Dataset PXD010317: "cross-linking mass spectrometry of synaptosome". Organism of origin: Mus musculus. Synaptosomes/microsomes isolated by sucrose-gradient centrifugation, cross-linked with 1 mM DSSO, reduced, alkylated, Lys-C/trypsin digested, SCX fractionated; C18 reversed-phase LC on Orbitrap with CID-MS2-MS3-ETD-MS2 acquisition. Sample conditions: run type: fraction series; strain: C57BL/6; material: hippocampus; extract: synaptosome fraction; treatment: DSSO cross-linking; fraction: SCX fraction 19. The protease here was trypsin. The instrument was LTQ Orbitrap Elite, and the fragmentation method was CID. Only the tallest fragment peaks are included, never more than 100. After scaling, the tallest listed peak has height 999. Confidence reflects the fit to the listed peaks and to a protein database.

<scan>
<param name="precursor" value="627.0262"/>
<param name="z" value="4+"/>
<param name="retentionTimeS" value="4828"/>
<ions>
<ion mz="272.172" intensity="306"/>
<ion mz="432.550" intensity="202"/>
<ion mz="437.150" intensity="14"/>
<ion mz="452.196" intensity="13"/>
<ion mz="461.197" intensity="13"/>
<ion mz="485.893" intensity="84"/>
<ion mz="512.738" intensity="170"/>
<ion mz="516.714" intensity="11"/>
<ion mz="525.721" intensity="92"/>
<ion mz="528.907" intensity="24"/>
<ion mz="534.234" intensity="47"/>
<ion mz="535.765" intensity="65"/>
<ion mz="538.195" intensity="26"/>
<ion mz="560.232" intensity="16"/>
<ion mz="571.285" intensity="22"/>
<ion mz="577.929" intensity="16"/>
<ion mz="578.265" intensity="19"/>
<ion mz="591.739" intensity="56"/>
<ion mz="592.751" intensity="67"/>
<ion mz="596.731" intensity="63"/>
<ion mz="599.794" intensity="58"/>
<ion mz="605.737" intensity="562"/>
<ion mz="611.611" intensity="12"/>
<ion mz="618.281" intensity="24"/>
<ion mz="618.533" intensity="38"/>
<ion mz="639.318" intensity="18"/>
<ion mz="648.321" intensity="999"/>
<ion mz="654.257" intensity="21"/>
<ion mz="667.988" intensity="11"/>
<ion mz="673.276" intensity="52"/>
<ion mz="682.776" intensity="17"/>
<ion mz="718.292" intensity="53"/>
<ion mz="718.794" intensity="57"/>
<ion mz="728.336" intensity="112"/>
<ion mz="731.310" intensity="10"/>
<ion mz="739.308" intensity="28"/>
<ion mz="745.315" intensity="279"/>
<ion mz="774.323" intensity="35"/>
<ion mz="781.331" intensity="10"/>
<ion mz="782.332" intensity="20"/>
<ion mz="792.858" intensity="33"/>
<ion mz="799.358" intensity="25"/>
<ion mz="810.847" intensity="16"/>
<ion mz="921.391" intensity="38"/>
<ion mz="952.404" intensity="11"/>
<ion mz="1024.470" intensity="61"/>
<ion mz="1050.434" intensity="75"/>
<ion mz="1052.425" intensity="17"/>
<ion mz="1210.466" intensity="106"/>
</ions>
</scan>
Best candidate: C[+57.0215]HEFVTFEC[+57.0215]PGAGKGPQTDDPR (confidence 90%)
Chemical formula: C106H157N31O36S2; Mass error: -3.7 ppm; Matched intensity: 85%; Bonds covered: 10 of 21; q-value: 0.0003; From protein: Protein kinase C gamma type (Prkcg, P63318); Residues: 77-98; Protein's organism: Mus musculus; Residues whose order the peaks leave open: C1-V5, G13-K14, G15-D20, P21-R22
Matched peaks: y2+ (272.172) | y13+++ (432.550) | internal FEC[+57.0215] (437.150) | b7-H2O++ (452.196) | b7++ (461.197) | y14+++ (485.893) | b8-H2O++ (516.714) | b8++ (525.721) | y15+++ (528.907) | y10++ (535.765) | internal TFEC[+57.0215] (538.195) | y11++ (571.285) | y16+++ (577.929) | y16+++ isotope (578.265) | b9-H2O++ (596.731) | y12++ (599.794) | b9++ (605.737) | y17+++ (611.611) | y13-H2O++ (639.318) | y13++ (648.321) | b10++ (654.257) | b5+ (673.276) | b11++ (682.776) | b12++ (718.292) | b12++ isotope (718.794) | y14++ (728.336) | b20+++ (745.315) | b6+ (774.323) | y15++ (792.858) | b14++ (810.847) | b7+ (921.391) | b8+ (1050.434) | b9+ (1210.466)